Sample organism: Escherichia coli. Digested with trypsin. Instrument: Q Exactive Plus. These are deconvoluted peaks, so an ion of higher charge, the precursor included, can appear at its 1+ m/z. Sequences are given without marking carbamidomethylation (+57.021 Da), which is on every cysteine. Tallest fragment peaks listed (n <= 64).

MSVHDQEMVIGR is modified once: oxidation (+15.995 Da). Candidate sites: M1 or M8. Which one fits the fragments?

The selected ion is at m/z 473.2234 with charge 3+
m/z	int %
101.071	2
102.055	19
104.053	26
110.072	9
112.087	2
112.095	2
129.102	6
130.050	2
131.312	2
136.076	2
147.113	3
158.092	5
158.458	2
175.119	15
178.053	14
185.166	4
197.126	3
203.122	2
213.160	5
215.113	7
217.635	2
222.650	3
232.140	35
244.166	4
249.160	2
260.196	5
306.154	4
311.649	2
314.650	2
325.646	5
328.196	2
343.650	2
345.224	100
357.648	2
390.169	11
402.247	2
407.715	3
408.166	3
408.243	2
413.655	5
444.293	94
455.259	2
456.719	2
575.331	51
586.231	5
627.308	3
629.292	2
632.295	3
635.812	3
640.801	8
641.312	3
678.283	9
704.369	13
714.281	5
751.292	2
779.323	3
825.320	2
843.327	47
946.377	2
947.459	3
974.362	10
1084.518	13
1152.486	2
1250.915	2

Ion(s) y5 at 575.331, b7 at 843.327 and y9 at 1084.518: match for M1, no match for M8. M1 bears the modification, and the peptide is M[+15.9949]SVHDQEMVIGR.

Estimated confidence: very strong, 99%
Peaks accounted for: 101.071 is imm. Q; 102.055 is imm. E; 104.053 is imm. M; 110.072 is imm. H; 112.087 is imm. R-NH3; 158.092 is y1-NH3; 175.119 is y1; 185.166 is int. VI-CO; 213.160 is int. VI; 215.113 is y2-NH3; 222.650 is y4++; 232.140 is y2; 328.196 is y3-NH3; 345.224 is y3; 357.648 is b6++; 407.715 is y7-H2O++; 413.655 is b7-NH3++; 444.293 is y4; 575.331 is y5; 586.231 is b5; 635.812 is y11++; 704.369 is y6; 714.281 is b6; 825.320 is b7-H2O; 843.327 is b7; 946.377 is a8; 947.459 is y8; 974.362 is b8; 1084.518 is y9